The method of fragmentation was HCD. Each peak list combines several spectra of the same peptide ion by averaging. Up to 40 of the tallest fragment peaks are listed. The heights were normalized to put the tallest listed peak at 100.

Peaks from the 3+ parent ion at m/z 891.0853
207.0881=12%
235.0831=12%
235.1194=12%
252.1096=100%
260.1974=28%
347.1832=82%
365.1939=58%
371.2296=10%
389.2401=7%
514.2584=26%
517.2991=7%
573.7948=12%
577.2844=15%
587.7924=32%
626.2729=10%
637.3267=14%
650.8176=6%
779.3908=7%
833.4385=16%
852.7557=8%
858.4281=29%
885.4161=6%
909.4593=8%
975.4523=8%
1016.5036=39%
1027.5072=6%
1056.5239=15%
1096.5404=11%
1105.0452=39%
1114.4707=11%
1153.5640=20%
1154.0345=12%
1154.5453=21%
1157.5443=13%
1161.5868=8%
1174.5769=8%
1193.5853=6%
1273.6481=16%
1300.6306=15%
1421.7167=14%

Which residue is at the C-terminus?
Lysine, symbol K.

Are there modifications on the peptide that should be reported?
Yes - phosphorylation on S16.

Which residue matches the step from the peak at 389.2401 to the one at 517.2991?
gap=128.0590; residue=glutamine (Q); residue mass=128.0586

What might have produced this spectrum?
HNLPHNSLNFVFHGGS[Phospho]GSTAQEIK
Estimated confidence: 90%
Other possibilities: HNLPHNSLNFVFHGGSGS[Phospho]TAQEIK, 5%
Same sequence; the site is what is uncertain.

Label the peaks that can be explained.
b2 252.1096 | b3-H2O 347.1832 | b3 365.1939 | y21-H3PO4^2 1105.0452 | y11-H3PO4 1016.5036 | b10^2 587.7924 | precursor-H3PO4^3 858.4281 | y2 260.1974 | b9^2 514.2584 | y21^2 isotope 1154.5453 | y12-H3PO4 1153.5640 | y8 833.4385 | b11 1273.6481 | y13-H3PO4 1300.6306 | y12-H3PO4^2 577.2844 | y20-H3PO4^2 1056.5239 | b11^2 637.3267 | b10-NH3 1157.5443 | y21^2 1154.0345 | int PH 235.1194 | b2-NH3 235.0831 | y11 1114.4707 | y3-H2O 371.2296 | y12^2 626.2729 | y22-H3PO4^2 1161.5868 | b10 1174.5769 | y3 389.2401 | y4 517.2991 | b13^2 779.3908 | b9 1027.5072 | precursor-NH3^3 885.4161 | y13-H3PO4^2 650.8176

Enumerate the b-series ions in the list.
b2, b3, b9, b10, b11 and b13.

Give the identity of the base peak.
At m/z 252.1096 the ion is b2, which denotes the first 2 residues (HN), charge 1+.

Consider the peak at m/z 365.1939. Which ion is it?
It is b3 at m/z 365.1939: the first 3 residues (HNL), charge 1+.